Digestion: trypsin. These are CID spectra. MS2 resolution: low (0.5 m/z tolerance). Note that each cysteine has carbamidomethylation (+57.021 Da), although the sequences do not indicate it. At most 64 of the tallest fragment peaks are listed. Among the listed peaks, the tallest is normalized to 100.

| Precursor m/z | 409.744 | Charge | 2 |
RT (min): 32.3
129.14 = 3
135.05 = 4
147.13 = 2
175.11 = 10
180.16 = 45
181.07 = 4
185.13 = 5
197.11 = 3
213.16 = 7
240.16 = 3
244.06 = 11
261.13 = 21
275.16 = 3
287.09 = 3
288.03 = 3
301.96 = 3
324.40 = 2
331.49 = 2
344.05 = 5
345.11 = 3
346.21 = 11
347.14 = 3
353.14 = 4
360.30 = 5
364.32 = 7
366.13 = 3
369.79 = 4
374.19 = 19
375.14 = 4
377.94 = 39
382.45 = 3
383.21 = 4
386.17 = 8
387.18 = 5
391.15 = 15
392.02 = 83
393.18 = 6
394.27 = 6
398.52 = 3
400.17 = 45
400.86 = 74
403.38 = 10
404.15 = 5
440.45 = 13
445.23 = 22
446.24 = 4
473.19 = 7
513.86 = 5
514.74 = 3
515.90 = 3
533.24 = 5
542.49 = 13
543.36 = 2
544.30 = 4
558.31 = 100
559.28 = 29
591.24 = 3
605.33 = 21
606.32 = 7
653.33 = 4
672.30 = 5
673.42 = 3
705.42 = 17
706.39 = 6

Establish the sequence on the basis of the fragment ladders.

At charge 2+, a precursor m/z of 409.744 gives a neutral mass of 817.473 Da.

Reading from the C-terminal end, the y series starts at water plus a proton (19.018):
y1 147.13: +128.11 = K/Q
y2 275.16: +128.03 = K/Q
y4 445.23: +170.07 = a gap that may be A + V, or G + L/I (this step gives no order)
y5 558.31: +113.08 = L/I
y6 705.42: +147.11 = possibly F, or M(+15.99)
From the last y ion to the whole peptide (MH+): 113.06 = L/I

Stepping through the b ions from the N-terminus, beginning from a proton (1.007):
b2 261.13: +260.12 = a gap that may be E + M, or F + L/I, or L/I + M(+15.99), or P + Y (this step gives no order)
b3 374.19: +113.06 = L/I
b4 473.19: +99.00 = V
b5 544.30: +71.11 = A
b6 672.30: +128.00 = K/Q
Gap from the last b ion to MH+ - H2O: 128.17 = K/Q

Reading, N- to C-terminus: L<gap 147.11>LVA(K/Q)(K/Q) (unresolved stretches are given as masses). L stands for leucine or isoleucine, which have the same mass.

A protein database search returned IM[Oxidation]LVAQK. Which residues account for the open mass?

M[Oxidation] accounts for the 147.11 gap (calc. 147.035).
Peptide mass: 817.473 Da (calculated).

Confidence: secure, 99%
Peak identities:
- 147.13: y1+ +K
- 275.16: y2+ +Q
- 445.23: y4+ +VA
- 558.31: y5+ +L
- 705.42: y6+ +M[Oxidation]
- 261.13: b2+ +IM[Oxidation]
- 374.19: b3+ +L
- 473.19: b4+ +V
- 544.30: b5+ +A
- 672.30: b6+ +Q
- 244.06: b2-NH3+
- 346.21: y3+ or a3+
- 400.86: precursor-H2O++
- 375.14: b3+ iso1
- 446.24: y4+ iso1
- 559.28: y5+ iso1
- 706.39: y6+ iso1